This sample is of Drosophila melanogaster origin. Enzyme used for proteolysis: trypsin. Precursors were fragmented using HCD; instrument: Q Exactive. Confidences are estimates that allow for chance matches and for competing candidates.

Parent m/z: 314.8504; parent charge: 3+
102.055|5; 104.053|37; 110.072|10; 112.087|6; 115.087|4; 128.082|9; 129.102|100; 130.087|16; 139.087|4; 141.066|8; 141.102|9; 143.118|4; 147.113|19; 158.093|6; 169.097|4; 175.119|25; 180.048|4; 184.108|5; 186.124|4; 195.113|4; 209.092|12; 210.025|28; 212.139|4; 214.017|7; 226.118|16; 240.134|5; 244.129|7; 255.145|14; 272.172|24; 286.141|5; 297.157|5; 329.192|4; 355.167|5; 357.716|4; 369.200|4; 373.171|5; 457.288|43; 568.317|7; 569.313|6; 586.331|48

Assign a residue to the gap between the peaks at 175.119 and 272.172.
The gap comes to 97.053. The residue that fits is proline (P), residue mass 97.053.

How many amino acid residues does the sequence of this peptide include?
It has 8 residues.

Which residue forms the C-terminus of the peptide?
The residue is arginine (R).

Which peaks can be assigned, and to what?
102.055: Imm-E; 112.087: Imm-R-NH3; 158.093: y1-NH3; 175.119: y1; 255.145: y2-NH3; 272.172: y2; 357.716: y6²⁺; 373.171: internal-DKE; 457.288: y4; 568.317: y5-H2O; 586.331: y5

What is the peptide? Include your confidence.
IDKEGKPR
How sure: 0.99